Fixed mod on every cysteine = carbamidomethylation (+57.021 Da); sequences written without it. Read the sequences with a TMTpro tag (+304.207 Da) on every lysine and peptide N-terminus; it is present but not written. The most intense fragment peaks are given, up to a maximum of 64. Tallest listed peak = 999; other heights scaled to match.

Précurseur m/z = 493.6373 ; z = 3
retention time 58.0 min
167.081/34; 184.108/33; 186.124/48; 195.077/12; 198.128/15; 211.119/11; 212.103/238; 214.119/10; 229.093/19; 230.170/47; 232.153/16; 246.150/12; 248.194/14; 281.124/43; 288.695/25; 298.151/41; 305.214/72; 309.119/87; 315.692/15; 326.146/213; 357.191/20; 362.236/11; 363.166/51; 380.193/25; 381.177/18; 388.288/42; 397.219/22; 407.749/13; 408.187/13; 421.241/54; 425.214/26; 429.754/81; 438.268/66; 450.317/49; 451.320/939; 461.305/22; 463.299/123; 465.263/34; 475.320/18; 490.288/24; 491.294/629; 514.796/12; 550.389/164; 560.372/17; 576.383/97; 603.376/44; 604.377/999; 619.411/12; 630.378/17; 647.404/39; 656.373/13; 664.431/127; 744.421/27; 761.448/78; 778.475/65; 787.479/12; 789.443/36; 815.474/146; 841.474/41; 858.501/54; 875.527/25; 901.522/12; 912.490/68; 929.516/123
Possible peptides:
1) WIPNNVK (prob. 99%)
Modifications: only the fixed ones
Formula: C57[13C]14H113N13[15N]4O16
Calculated monoisotopic mass: 1477.8902 Da
Precursor mass error: -0.1 ppm
Intensity explained: 82%
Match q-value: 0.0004
Neutral mass: 1477.890 Da
Termini: one end was not made by the enzyme
Residues whose order the peaks leave open: none
Peak assignments: 451.320 y1, 550.389 y2, 664.431 y3, 778.475 y4, 875.527 y5, 438.268 y5^2+, 491.294 b1, 604.377 b2, 815.474 b4, 929.516 b5, 647.404 y3-NH3, 761.448 y4-NH3, 858.501 y5-NH3, 429.754 y5-NH3^2+, 912.490 b5-NH3, 463.299 a1, 576.383 a2, 787.479 a4, 901.522 a5, 184.108 PN-CO internal, 186.124 NV-CO internal, 212.103 PN internal, 214.119 NV internal, 229.093 NN internal, 326.146 PNN internal, 425.214 PNNV internal, 305.214 tag ion

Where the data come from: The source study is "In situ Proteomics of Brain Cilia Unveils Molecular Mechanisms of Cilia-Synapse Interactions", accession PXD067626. Species: Mus musculus. The proteins underwent trypsin digestion. Ions fragmented via HCD.